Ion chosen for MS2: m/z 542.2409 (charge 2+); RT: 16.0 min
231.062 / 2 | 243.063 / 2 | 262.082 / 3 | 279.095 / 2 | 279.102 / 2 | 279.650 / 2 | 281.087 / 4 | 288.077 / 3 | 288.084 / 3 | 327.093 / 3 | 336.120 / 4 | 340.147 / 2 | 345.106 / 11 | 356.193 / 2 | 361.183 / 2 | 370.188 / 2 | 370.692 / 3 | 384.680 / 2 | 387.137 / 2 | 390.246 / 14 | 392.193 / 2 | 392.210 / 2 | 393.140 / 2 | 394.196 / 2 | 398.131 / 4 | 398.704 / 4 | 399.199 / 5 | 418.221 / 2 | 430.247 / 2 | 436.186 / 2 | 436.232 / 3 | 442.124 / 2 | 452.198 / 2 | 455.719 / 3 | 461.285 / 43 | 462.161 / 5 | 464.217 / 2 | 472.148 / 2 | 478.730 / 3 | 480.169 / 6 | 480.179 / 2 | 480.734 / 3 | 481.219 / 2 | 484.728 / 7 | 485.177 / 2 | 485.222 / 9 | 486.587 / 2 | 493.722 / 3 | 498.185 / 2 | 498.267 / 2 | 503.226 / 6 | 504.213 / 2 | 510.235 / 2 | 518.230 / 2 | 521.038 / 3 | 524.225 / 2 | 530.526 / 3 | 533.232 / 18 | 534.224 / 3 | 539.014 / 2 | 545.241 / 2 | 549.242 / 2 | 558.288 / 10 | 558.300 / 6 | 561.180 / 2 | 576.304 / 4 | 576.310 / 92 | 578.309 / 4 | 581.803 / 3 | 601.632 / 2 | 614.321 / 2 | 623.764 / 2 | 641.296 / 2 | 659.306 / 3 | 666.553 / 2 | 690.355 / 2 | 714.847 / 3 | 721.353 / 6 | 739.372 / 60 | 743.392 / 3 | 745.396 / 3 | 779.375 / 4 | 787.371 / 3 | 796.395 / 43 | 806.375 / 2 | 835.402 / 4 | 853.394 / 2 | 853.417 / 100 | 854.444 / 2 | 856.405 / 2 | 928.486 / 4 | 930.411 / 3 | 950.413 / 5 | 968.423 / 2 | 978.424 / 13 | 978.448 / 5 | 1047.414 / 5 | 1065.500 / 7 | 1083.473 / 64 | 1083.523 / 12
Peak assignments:
mz,ion
390.246,y3+
461.285,y4+
576.310,y5+
739.372,y6+
370.188,y6++
796.395,y7+
398.704,y7++
853.417,y8+
484.728,y9++
231.062,b2+
288.084,b3+
345.106,b4+
558.300,y5-H2O+
279.650,y5-H2O++
721.353,y6-H2O+
361.183,y6-H2O++
779.375,y7-NH3+
835.402,y8-H2O+
327.093,b4-H2O+
533.232,precursor-H2O++
1083.473,precursor+
336.120,int. GYD
393.140,int. DGGY
Peptide: DDGGYDASKR
P(correct): 99%
PTMs: none | Formula: C43H66N14O19 | Monoisotopic mass: 1082.4629 Da | Error: +4.0 ppm | Matched intensity: 67% | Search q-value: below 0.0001 | Source protein: Gliding motility lipoprotein GldK (gldK, A0A3M7L8S6) | Position in protein: 157-166 | Protein's organism: Chryseobacterium nematophagum

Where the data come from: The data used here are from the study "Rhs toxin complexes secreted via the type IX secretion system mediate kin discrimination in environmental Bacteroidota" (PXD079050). The origin of the sample is Chryseobacterium nematophagum. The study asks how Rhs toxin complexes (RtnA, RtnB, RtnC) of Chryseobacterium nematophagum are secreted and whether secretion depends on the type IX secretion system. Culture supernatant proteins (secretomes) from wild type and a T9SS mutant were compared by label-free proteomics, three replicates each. Protease for the digest: trypsin. The mass spectrometer used for acquisition was timsTOF HT.